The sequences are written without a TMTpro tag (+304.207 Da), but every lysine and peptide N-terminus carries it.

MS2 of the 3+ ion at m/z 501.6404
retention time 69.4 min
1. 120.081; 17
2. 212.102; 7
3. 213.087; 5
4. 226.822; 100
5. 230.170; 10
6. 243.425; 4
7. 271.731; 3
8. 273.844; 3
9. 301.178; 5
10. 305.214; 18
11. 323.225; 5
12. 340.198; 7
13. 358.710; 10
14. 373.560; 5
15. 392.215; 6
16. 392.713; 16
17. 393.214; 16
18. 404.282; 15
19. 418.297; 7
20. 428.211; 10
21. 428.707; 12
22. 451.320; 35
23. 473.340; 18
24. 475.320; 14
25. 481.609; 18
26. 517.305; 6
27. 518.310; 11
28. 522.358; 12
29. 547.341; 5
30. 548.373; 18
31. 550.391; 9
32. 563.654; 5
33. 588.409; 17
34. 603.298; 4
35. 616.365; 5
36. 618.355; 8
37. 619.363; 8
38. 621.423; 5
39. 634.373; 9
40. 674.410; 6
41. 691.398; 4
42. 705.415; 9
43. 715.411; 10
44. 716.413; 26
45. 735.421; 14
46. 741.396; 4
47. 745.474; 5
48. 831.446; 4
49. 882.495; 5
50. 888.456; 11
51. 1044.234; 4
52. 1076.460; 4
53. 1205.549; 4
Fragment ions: y1 = 451.32 | y2 = 550.39 | y3 = 621.42 | b1 = 418.30 | b2 = 547.34 | b3 = 634.37 | b4 = 735.42 | b5 = 882.50 | b3-H2O = 616.37 | F immonium = 120.08 | tag ion = 305.21
Candidates:
1. LESTFAVK (prob. 99%)
Chemical formula: C57[13C]14H117N11[15N]4O19
Calculated mass: 1501.9001 Da
Error: -0.5 ppm
Cleavages seen: 7 of 7
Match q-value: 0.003

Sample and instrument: The peptides result from digestion with trypsin. Tandem mass spectra were obtained on Orbitrap Fusion Lumos.